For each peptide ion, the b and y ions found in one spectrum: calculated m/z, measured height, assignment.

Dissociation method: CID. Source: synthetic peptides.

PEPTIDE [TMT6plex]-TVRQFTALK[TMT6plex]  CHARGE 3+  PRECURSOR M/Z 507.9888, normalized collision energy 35
188.642 2 y1++
280.702 3 y3++
357.727 11 b4++
376.276 4 y1
404.760 1 y5++
430.286 24 b2
468.789 9 y6++
481.785 10 b6++
489.360 70 y2
517.303 15 b7++
546.840 7 y7++
560.397 100 y3
573.845 15 b8++
586.387 13 b3
661.445 87 y4
714.446 2 b4
808.513 18 y5
861.514 2 b5
936.572 12 y6
962.562 2 b6
1033.599 6 b7
1146.683 7 b8

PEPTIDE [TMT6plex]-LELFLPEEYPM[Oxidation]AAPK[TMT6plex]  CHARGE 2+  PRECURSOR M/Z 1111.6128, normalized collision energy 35
343.254 2 b1
376.276 3 y1
472.297 15 b2
473.328 46 y2
544.366 6 y3
585.381 19 b3
615.403 3 y4
732.449 53 b4
845.533 100 b5
859.491 23 y6
942.586 2 b6
1022.554 10 y7
1071.629 9 b7
1151.597 5 y8
1200.671 18 b8
1280.639 1 y9
1363.735 27 b9
1377.692 73 y10
1490.776 12 y11
1607.823 1 b11
1637.845 5 y12
1678.860 4 b12
1749.897 18 b13
1750.929 22 y13
1879.971 1 y14

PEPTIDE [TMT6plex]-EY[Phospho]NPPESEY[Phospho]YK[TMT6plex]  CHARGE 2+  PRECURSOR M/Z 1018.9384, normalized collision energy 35
359.213 7 b1
376.276 10 y1
539.339 8 y2
602.242 12 b2
661.299 3 y8++
716.285 100 b3
718.321 3 y9++
782.369 13 y3
813.338 11 b4
910.391 2 b5
911.411 4 y4
998.443 22 y5
1039.433 21 b6
1126.466 4 b7
1127.486 3 y6
1224.539 20 y7
1255.508 6 b8
1321.591 73 y8
1435.634 5 y9
1498.538 4 b9
1661.601 8 b10
1678.664 3 y10

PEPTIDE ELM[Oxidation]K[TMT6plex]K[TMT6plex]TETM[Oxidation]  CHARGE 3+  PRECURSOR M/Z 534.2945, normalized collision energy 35
166.053 10 y1
267.101 37 y2
390.169 4 b3
396.144 6 y3
427.728 1 y5++
497.191 24 y4
552.846 25 b5++
603.370 14 b6++
606.357 11 y6++
667.891 100 b7++
679.875 9 y7++
718.415 44 b8++
854.449 4 y5

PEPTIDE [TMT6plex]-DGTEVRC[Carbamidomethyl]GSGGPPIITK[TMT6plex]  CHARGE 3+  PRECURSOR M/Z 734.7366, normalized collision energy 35
345.197 27 b1
376.276 27 y1
400.776 3 y5++
402.219 4 b2
444.243 13 b6++
449.302 39 y6++
477.323 47 y2
503.266 11 b3
506.324 2 y8++
524.258 7 b7++
549.840 2 y9++
552.769 3 b8++
578.350 17 y10++
590.407 49 y3
596.285 6 b9++
624.796 12 b10++
632.309 85 b4
653.306 40 b11++
658.366 4 y11++
701.833 39 b12++
703.492 46 y4
750.359 8 b13++
785.951 95 y13++
800.544 43 y5
806.901 46 b14++
850.472 11 y14++
863.443 33 b15++
887.478 3 b6
897.597 29 y6
900.996 11 y15++
913.967 18 b16++
929.506 100 y16++
954.619 8 y7
1011.640 7 y8
1047.509 9 b7
1098.672 2 y9
1155.693 7 y10
1191.562 1 b9
1248.584 2 b10
1305.605 9 b11
1315.724 6 y11
1612.795 2 b14
1725.879 2 b15

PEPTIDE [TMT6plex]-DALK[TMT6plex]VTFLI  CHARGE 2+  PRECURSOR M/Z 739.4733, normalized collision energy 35
345.197 6 b1
416.234 3 b2
443.792 9 b4++
493.302 12 y4
529.318 5 b3
543.850 30 b6++
567.378 1 y8++
592.370 1 y5
617.384 47 b7++
673.926 100 b8++
886.576 2 b4
949.628 5 y6
985.645 2 b5
1062.712 2 y7
1086.692 1 b6
1133.750 6 y8